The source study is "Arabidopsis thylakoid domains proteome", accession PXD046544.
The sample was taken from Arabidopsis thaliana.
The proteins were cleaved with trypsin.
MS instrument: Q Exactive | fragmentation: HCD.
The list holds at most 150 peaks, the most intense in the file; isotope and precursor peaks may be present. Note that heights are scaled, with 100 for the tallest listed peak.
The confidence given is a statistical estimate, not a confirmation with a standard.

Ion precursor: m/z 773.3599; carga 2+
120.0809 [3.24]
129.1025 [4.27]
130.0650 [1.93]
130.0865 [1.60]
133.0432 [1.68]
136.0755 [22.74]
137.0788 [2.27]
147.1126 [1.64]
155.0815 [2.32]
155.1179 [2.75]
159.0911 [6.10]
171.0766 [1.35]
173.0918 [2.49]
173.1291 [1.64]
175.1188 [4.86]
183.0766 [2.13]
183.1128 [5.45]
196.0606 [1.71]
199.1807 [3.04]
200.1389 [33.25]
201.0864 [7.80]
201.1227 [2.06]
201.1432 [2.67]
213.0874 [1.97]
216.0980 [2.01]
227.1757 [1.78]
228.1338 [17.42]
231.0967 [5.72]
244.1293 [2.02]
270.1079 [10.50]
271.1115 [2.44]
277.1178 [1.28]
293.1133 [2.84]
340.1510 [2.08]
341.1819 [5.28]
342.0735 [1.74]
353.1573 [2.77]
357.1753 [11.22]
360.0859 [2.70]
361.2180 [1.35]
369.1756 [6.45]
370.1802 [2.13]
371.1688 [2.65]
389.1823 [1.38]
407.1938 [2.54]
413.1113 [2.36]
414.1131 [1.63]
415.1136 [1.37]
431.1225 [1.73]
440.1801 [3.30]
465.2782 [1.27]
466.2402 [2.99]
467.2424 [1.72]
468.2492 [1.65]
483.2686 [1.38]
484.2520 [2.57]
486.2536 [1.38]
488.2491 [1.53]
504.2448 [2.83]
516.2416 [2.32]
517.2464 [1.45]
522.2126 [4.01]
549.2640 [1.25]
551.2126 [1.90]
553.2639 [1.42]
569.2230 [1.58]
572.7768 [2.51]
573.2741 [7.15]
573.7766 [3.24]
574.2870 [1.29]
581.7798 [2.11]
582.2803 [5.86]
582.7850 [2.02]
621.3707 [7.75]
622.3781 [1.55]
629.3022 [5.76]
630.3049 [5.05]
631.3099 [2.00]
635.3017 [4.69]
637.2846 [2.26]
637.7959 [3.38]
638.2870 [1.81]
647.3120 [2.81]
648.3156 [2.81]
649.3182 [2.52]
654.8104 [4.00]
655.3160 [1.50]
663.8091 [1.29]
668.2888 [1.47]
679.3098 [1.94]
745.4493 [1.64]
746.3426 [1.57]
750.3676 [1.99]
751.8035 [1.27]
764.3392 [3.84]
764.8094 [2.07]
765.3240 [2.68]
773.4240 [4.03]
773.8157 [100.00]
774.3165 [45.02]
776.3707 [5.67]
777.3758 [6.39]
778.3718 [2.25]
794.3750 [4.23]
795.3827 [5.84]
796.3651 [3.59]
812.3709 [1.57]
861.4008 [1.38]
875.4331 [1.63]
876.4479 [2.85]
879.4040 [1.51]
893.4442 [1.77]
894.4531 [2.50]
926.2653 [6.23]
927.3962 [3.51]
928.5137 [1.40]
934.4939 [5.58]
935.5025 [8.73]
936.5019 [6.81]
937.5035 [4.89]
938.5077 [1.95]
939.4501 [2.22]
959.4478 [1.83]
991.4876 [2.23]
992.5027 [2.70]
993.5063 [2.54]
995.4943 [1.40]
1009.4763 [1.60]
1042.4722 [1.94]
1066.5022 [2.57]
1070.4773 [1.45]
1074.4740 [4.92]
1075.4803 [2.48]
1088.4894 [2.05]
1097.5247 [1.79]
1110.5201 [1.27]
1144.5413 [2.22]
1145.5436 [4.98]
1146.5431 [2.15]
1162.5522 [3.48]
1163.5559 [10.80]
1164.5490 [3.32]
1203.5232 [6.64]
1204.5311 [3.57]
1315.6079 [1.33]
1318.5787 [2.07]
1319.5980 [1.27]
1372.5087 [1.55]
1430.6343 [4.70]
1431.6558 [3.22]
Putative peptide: NIEFYELDKYDP
Confidence: very strong
Modifications: none; Chemical formula: C72H100N14O24; Calculated mass: 1544.7035 Da; Error: +1.1 ppm; Order not shown by the fragments: D8-Y10
Fragment assignments: 200.14 [a2], 136.08 [immonium Y], 228.13 [b2], 357.18 [b3], 231.10 [y2], 1430.63 [b11], 440.18 [internal EFY], 120.08 [immonium F], 1431.66 [y11], 504.24 [b4], 201.14 [a2 isotope], 407.19 [internal DKY], 137.08 [immonium Y isotope], 637.28 [y5], 340.15 [b3-NH3], 1318.58 [y10], 750.37 [y6], 213.09 [y2-H2O], 1042.47 [y8], 638.29 [y5 isotope], 569.22 [internal EFYE], 879.40 [y7], 553.26 [internal IEFY], 861.40 [y7-H2O], 486.25 [internal ELDK], 1315.61 [b10]